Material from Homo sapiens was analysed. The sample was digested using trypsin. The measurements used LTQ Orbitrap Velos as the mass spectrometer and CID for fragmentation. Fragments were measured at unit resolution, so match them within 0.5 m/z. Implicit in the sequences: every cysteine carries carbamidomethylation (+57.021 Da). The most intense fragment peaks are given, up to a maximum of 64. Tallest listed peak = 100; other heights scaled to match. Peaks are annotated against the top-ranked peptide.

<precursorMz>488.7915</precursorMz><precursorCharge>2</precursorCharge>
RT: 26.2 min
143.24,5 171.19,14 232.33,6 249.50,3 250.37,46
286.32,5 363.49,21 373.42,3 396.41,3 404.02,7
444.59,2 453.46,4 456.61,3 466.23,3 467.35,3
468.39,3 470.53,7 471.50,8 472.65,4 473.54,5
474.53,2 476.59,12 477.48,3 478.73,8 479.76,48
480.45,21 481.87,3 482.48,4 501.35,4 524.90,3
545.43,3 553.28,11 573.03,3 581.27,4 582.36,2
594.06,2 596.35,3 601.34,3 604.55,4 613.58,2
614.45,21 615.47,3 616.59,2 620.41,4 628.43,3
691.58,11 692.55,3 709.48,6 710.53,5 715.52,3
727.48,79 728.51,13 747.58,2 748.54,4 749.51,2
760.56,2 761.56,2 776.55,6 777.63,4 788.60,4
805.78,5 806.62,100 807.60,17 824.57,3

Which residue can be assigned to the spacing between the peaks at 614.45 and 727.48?
Observed difference: 113.03. Matching residue: leucine or isoleucine (L/I). Residue mass: 113.08.

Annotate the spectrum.
250.37 → y(2) +PK[Label:13C(6)]
363.49 → y(3) +L
476.59 → y(4) +I
604.55 → y(5) +Q
691.58 → y(6) +S
806.62 → y(7) +D
171.19 → b(2) +AV
286.32 → b(3) +D
373.42 → b(4) +S
501.35 → b(5) +Q
614.45 → b(6) +I
727.48 → b(7) +L
824.57 → b(8) +P
232.33 → y(2)-H2O
788.60 → y(7)-H2O
596.35 → b(6)-H2O
709.48 → b(7)-H2O
143.24 → a(2)
479.76 → prec-H2O++
477.48 → y(4) 13C
615.47 → b(6) 13C
692.55 → y(6) 13C
728.51 → b(7) 13C

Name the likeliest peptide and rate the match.
AVDSQILPK[Label:13C(6)] (99%)

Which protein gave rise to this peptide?
Large ribosomal subunit protein eL6 (RPL6, Q02878), residues 252 to 260.